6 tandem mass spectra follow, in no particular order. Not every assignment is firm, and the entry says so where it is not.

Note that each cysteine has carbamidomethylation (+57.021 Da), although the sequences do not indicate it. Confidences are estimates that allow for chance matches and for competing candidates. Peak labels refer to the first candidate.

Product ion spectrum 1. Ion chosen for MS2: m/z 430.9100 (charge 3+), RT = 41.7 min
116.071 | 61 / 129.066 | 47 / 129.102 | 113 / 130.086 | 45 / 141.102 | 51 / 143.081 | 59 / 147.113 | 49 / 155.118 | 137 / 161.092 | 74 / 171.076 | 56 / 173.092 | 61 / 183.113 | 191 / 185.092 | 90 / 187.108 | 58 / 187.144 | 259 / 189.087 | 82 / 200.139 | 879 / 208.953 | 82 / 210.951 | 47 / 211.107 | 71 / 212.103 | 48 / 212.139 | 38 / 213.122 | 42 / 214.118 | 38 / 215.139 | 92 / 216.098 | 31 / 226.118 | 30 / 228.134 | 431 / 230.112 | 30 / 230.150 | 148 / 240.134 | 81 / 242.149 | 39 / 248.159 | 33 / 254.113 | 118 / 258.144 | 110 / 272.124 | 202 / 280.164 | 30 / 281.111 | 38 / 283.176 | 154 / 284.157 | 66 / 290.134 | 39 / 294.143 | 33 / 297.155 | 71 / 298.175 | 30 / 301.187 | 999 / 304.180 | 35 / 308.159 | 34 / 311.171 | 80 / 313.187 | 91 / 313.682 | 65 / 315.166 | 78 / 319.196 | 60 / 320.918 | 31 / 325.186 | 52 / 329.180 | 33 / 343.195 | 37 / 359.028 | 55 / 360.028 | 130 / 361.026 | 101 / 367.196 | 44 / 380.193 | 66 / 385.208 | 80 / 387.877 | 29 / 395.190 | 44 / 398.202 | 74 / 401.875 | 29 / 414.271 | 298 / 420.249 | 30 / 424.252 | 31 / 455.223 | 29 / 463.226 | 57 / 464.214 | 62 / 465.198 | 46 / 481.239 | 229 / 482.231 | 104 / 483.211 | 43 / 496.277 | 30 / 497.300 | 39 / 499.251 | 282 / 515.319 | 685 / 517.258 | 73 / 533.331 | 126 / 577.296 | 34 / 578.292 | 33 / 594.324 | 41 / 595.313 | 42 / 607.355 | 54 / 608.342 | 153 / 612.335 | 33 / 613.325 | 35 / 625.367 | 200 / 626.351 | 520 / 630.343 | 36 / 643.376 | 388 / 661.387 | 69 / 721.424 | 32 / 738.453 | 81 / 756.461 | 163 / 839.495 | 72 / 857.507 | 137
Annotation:
y1 +K	147.113
y2 +T	248.159
y3 +A	319.196
y5 +TI	533.331
y6 +Q	661.387
b2 +NL	228.134
b3 +S	315.166
b5 +TT	517.258
b6 +L	630.343
y1-H2O	129.102
y1-NH3	130.086
y2-H2O	230.150
y2-NH3++	116.071
y3-H2O	301.187
y4-H2O	414.271
y5-H2O	515.319
y6-H2O	643.376
y7-H2O	756.461
y8-H2O	857.507
b2-NH3	211.107
b3-H2O	297.155
b4-H2O	398.202
b5-H2O	499.251
b6-H2O	612.335
b6-NH3	613.325
a2	200.139
int(ST-CO)	161.092
int(ST-H2O)	171.076
int(AT)	173.092
int(TL-CO)	187.144
int(ST)	189.087
int(QT-H2O)	212.103
int(TL)	215.139
int(QT)	230.112
int(LQ)	242.149
int(STT-H2O)	272.124
int(STT)	290.134
int(TLQ-H2O)	325.186
int(TLQ)	343.195
Leading candidate: NLSTTLQTIATK
Reliability: 90%
Other candidates: -
Monoisotopic mass: 1289.7191 Da
Error: -8.4 ppm
Protein: C-type lectin domain family 12 member A (CLEC12A, Q5QGZ9)

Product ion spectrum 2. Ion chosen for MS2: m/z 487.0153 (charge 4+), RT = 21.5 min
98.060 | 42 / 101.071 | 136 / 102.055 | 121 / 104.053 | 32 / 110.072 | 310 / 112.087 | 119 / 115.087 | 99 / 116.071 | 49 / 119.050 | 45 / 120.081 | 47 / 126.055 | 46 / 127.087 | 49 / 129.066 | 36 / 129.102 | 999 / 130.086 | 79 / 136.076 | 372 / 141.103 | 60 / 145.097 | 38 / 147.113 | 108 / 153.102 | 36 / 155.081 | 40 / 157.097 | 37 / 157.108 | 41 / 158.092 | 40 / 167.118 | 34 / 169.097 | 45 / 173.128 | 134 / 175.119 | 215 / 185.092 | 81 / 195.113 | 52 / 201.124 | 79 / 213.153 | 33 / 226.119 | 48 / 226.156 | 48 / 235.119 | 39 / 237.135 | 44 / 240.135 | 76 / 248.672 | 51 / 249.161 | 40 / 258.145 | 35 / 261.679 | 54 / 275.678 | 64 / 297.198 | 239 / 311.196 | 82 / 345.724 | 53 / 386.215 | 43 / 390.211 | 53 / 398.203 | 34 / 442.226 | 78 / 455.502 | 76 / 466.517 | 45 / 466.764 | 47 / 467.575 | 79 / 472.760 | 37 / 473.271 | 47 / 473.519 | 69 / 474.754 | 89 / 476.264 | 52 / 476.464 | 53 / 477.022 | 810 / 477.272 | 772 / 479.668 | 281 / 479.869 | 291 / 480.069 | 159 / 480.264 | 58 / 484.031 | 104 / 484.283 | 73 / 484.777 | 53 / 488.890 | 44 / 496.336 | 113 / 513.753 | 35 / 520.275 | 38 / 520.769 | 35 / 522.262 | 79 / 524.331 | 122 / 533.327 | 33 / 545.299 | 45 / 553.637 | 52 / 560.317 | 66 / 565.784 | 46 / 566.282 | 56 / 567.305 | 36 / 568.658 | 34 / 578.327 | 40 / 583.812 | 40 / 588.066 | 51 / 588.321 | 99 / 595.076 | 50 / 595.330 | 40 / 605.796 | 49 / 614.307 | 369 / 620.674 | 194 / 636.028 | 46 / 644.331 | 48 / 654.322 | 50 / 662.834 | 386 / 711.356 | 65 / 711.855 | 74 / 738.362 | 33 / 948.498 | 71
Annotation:
y1 +R	175.119
y3 +QS	390.211
y9++	522.262
y10++ +S	565.784
y11++ +P	614.307
y12++ +P	662.834
y12+++	442.226
y13++ +P	711.356
b5	524.331
b6++ +P	311.196
b14+++	476.264
y1-H2O	157.108
y1-NH3	158.092
y9-NH3++	513.753
y11-NH3++	605.796
y12-NH3++	654.322
y14-NH3++	738.362
a5	496.336
imm(Q)	101.071
imm(E)	102.055
imm(R-NH3)	112.087
y10++ isotope	566.282
y13++ isotope	711.855
Leading candidate: RKPAAPPPSPAAREEQSR
Reliability: 90%
Other candidates: -
Monoisotopic mass: 1944.0290 Da
Error: +1.6 ppm
Protein: Centrosomal protein of 170 kDa protein B (CEP170B, Q9Y4F5)

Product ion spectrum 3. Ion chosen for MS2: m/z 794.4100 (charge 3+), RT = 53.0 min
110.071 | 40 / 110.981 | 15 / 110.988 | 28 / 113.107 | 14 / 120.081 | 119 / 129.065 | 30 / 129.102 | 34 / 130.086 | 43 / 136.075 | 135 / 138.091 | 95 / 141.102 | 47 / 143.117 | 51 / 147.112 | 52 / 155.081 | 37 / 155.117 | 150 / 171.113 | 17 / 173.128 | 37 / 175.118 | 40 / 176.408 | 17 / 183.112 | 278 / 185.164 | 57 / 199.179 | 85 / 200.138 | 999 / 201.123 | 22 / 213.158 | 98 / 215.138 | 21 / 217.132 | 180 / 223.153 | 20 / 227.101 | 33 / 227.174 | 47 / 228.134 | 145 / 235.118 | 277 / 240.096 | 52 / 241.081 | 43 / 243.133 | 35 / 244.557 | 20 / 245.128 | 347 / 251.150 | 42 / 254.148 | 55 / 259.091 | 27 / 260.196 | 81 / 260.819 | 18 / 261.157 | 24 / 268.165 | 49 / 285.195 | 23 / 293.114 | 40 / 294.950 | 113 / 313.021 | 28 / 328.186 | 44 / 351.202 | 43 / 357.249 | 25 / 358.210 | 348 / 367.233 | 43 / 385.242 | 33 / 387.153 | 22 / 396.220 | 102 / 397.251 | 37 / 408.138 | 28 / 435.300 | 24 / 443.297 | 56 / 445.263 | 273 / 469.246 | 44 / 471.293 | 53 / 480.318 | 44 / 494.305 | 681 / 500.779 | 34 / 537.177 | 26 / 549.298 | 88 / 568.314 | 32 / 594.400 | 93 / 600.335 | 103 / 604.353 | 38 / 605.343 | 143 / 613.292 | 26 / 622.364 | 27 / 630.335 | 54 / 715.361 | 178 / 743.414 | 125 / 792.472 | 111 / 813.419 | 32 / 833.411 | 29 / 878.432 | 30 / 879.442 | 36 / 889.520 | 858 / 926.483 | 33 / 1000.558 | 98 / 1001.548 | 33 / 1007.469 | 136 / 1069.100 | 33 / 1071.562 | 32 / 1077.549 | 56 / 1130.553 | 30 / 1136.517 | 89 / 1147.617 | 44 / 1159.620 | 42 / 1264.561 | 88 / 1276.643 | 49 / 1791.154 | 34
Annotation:
y1 +K	147.112
y2 +I	260.196
y3 +H	397.251
y4 +P	494.305
y5 +Q	622.364
y7 +GL	792.472
y8 +P	889.520
y8++	445.263
y10 +EQ[Deamidated]	1147.617
y11 +E	1276.643
y18++	1077.549
b2 +NL	228.134
y1-H2O	129.102
y1-NH3	130.086
y5-NH3	605.343
y9-NH3	1001.548
b5-NH3	568.314
a2	200.138
int(GL-CO)	143.117
int(PG)	155.081
int(GL)	171.113
int(LI-CO)	199.179
int(IE-CO)	215.138
int(PF-CO)	217.132
int(HI-CO)	223.153
int(Q[Deamidated]P)	227.101
int(LI)	227.174
int(PH)	235.118
int(EE-H2O)	241.081
int(IE)	243.133
int(PF)	245.128
int(HI)	251.150
int(EE)	259.091
int(FL)	261.157
int(PGL)	268.165
int(YE)	293.114
int(LPF)	358.210
int(PGLQ)	396.220
int(EDY)	408.138
int(LPFL)	471.293
int(EDYE)	537.177
int(PFLIE)	600.335
int(PGLQPH)	630.335
int(PFLIED)	715.361
imm(H)	110.071
imm(F)	120.081
imm(Y)	136.075
Leading candidate: NLPFLIEDYEEQ[Deamidated]PGLQPHIK
Reliability: 60%
Other candidates: NLPFLIEDYEEQPGLQPHIK as its M+1 isotope (confidence 30%)
Protein: Tetratricopeptide repeat protein 13 (TTC13, Q8NBP0)

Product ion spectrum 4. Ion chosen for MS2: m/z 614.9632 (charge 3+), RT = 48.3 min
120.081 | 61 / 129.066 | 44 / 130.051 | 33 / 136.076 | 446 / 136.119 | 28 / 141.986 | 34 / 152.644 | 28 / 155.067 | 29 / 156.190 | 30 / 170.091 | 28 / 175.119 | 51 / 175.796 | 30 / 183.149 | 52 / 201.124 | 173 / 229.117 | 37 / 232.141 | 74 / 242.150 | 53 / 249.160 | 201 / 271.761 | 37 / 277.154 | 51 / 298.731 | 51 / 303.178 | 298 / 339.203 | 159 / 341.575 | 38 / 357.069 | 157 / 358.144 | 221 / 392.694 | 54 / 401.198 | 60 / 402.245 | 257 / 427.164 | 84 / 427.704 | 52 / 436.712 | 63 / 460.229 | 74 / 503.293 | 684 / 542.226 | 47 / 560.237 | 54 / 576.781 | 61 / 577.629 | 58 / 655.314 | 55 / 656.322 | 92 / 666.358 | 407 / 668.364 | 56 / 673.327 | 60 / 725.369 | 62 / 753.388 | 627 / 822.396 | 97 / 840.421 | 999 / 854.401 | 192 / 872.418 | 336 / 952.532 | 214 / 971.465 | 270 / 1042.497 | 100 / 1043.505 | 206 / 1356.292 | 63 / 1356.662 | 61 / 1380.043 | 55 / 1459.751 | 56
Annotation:
y1 +R	175.119
y2 +G	232.141
y3 +A	303.178
y4 +V	402.245
y5 +T	503.293
y6 +Y	666.358
y7 +S	753.388
y8 +S	840.421
y9 +M	971.465
y10 +A	1042.497
b2 +EV	229.117
b5 +M[Oxidation]SP	560.237
b6 +L	673.327
b8 +QA	872.418
y11-H2O++	576.781
y14-H2O++	725.369
b3-H2O	358.144
b5-H2O	542.226
b6-H2O	655.314
b8-H2O	854.401
a2	201.124
int(AG)	129.066
int(LQ)	242.150
int(PLQ)	339.203
imm(Y)	136.076
Leading candidate: EVM[Oxidation]SPLQAMSSYTVAGR
Reliability: 99%
Other candidates: -
Monoisotopic mass: 1841.8652 Da
Error: +1.4 ppm
Protein: Neurolysin, mitochondrial (NLN, Q9BYT8)

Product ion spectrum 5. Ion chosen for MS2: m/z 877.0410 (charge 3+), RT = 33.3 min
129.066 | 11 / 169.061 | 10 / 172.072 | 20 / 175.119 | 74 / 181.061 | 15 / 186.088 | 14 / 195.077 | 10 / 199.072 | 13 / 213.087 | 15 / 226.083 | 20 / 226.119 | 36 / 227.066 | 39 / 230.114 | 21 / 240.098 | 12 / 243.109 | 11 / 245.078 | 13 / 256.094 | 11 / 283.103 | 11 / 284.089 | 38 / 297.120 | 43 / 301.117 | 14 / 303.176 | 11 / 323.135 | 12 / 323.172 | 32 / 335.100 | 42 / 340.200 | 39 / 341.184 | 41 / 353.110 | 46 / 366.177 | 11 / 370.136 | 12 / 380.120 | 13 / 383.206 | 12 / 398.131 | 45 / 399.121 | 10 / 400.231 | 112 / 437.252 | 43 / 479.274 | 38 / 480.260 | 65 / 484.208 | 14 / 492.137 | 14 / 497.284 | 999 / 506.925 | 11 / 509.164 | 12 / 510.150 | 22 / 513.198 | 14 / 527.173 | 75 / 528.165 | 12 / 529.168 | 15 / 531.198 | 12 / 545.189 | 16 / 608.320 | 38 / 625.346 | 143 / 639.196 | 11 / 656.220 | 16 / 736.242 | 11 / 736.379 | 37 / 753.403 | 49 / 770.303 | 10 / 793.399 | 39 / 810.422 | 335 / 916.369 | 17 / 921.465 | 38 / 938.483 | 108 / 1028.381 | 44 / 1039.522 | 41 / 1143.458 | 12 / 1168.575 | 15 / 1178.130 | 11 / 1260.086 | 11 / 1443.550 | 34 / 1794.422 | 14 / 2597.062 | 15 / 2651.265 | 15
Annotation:
y1 +R	175.119
y2 +Q	303.176
y3 +P	400.231
y4 +P	497.284
y5 +Q	625.346
y6 +Q	753.403
y7 +G	810.422
y8 +Q	938.483
y9 +T	1039.522
y10 +E	1168.575
b2 +ED	245.078
b5 +GNE	545.189
y3-NH3	383.206
y4-H2O	479.274
y4-NH3	480.260
y5-NH3	608.320
y6-NH3	736.379
y7-NH3	793.399
y8-NH3	921.465
b2-H2O	227.066
b3-H2O	284.089
b4-H2O	398.131
b5-H2O	527.173
b5-NH3	528.165
b6-H2O	656.220
b9-H2O	1028.381
int(GN)	172.072
int(QG)	186.088
int(QP)	226.119
int(TQ)	230.114
int(NQ)	243.109
int(GNE-H2O)	283.103
int(GNE)	301.117
int(QPP)	323.172
b5-NH3 isotope	529.168
Leading candidate: EDGNEEDKENQGDETQGQQPPQR as its M+1 isotope
Reliability: 90%
Other candidates: -
Monoisotopic mass: 2627.0968 Da
Protein: Y-box-binding protein 1 (YBX1, P67809)

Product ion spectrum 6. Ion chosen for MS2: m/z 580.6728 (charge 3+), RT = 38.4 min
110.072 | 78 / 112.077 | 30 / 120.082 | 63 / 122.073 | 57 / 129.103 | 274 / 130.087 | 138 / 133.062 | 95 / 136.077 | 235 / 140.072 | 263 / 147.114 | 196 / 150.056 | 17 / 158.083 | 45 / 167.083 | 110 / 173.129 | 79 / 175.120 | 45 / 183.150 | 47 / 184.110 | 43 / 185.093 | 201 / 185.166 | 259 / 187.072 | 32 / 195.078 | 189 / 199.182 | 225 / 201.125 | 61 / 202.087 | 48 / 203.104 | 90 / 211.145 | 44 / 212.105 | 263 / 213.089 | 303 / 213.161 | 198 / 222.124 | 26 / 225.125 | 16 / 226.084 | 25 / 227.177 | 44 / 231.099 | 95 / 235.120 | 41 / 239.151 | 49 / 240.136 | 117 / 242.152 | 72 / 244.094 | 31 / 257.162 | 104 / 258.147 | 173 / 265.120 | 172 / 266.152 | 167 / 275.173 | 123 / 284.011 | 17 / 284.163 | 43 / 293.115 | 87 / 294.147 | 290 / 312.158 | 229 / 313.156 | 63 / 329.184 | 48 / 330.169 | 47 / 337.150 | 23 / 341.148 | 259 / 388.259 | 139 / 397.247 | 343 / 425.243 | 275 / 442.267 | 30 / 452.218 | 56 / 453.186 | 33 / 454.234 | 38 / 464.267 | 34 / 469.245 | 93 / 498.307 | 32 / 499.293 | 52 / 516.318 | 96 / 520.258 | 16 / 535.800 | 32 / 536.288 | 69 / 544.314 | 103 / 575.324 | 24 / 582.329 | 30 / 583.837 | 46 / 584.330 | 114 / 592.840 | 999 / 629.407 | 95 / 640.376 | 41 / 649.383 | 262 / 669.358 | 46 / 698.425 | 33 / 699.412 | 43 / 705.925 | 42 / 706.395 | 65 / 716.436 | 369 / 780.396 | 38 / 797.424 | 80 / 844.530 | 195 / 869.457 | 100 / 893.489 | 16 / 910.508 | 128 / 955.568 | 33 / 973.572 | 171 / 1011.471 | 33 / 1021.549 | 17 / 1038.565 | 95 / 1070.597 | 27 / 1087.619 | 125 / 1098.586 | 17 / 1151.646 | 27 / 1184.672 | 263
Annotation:
y1 +K	147.114
y2 +Q	275.173
y3 +L	388.259
y4 +Q	516.318
y5 +L	629.407
y6 +S	716.436
y7 +K	844.530
y8 +E	973.572
y9 +N	1087.619
y9++	544.314
y10 +P	1184.672
y10++	592.840
y11++ +I	649.383
y12++ +I	705.925
b2 +ET	231.099
b3 +V	330.169
y1-H2O	129.103
y1-NH3	130.087
y2-H2O	257.162
y2-NH3	258.147
y4-H2O	498.307
y4-NH3	499.293
y6-H2O	698.425
y6-NH3	699.412
y8-H2O	955.568
y9-NH3	1070.597
y9-NH3++	535.800
y10-H2O++	583.837
y10-NH3++	584.330
y11-H2O++	640.376
b2-H2O	213.089
b3-H2O	312.158
b4-H2O	425.243
a2	203.104
int(TV-CO)	173.129
int(IP-CO)	183.150
int(PN-CO)	184.110
int(VI-CO)	185.166
int(II-CO)	199.182
int(TV)	201.125
int(IP)	211.145
int(PN)	212.105
int(VI)	213.161
int(NE-H2O)	226.084
int(II)	227.177
int(LQ)	242.152
int(NE)	244.094
int(SLQ)	329.184
int(PNE)	341.148
int(SLQL)	442.267
int(IPNE)	454.234
int(PNEK)	469.245
int(PNEKSL)	669.358
Leading candidate: ETVIIPNEKSLQLQK
Reliability: 99%
Other candidates: -
Monoisotopic mass: 1738.9829 Da
Error: +7.8 ppm
Protein: Mimecan (OGN, P20774)

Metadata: Material from Homo sapiens was analysed. Proteins were cut into peptides with trypsin. Ion dissociation was performed by HCD.